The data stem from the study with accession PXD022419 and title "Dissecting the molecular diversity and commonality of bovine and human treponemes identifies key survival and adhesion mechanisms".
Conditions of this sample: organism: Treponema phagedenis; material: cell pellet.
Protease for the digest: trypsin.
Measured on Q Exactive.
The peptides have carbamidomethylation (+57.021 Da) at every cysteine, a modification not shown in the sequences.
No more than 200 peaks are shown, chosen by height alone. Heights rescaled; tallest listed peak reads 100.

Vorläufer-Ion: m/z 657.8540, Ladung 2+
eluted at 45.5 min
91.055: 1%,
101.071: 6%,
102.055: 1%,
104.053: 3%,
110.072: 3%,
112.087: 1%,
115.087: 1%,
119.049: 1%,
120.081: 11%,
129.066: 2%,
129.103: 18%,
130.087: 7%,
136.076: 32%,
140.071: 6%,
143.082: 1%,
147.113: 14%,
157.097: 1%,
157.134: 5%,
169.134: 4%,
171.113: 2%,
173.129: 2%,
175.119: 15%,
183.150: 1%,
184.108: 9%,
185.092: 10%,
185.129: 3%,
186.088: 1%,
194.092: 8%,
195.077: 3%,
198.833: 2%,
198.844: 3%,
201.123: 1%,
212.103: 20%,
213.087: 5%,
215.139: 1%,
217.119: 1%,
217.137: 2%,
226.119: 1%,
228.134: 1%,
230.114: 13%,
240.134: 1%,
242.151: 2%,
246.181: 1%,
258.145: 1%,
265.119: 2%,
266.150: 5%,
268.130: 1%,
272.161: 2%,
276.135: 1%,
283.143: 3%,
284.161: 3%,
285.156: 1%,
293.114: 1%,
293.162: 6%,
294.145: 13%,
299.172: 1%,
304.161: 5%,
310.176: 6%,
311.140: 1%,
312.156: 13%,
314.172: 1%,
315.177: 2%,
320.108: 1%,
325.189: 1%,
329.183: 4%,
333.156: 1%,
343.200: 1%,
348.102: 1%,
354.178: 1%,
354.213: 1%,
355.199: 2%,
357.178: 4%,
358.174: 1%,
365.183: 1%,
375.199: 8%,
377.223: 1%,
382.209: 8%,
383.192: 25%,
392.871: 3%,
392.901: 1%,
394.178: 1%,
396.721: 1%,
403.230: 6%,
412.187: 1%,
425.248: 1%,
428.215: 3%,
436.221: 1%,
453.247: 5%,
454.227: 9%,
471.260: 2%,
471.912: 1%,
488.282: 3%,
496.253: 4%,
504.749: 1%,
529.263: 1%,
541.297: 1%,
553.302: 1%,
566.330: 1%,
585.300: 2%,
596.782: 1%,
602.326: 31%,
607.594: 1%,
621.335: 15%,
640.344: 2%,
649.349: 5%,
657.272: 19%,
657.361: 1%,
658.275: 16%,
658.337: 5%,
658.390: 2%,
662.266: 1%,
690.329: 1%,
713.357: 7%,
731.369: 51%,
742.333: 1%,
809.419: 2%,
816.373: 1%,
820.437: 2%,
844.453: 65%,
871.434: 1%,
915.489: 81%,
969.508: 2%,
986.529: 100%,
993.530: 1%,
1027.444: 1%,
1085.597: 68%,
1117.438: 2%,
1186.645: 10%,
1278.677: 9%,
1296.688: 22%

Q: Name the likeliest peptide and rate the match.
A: QTVAALENIAER 99%

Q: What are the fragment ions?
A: y1 175.119, y2 304.161, y3 375.199, y4 488.282, y5 602.326, y6 731.369, y7 844.453, y8 915.489, y9 986.529, y10 1085.597, y11 1186.645, b2 230.114, b3 329.183, b5 471.260, y3-NH3 358.174, y5-NH3 585.300, y6-H2O 713.357, y9-NH3 969.508, b2-H2O 212.103, b2-NH3 213.087, b3-NH3 312.156, b4-H2O 382.209, b4-NH3 383.192, b5-H2O 453.247, b5-NH3 454.227, b6-H2O 566.330, b8-H2O 809.419, b10-H2O 993.530, a1 101.071, int(AA-CO) 115.087, int(AA) 143.082, int(AL-CO) 157.134, int(VA) 171.113, int(TV-CO) 173.129, int(AL) 185.129, int(TV) 201.123, int(NI) 228.134, int(VAA) 242.151, int(TVA) 272.161, int(NIA) 299.172, int(ALE) 314.172, int(TVAA) 343.200, int(LEN) 357.178, int(ALEN) 428.215, imm(E) 102.055, imm(R-NH3) 112.087

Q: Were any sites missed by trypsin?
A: No site was missed.

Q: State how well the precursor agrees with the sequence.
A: Theoretical m/z 657.8542; mass error -0.4 ppm.

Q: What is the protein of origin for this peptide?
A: HAMP domain-containing protein (FUT82_05875, A0AAE6M7A9, Treponema phagedenis), residues 329 to 340; it is shared, with other genes numbering 1.

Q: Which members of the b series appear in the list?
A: b2, b3 and b5.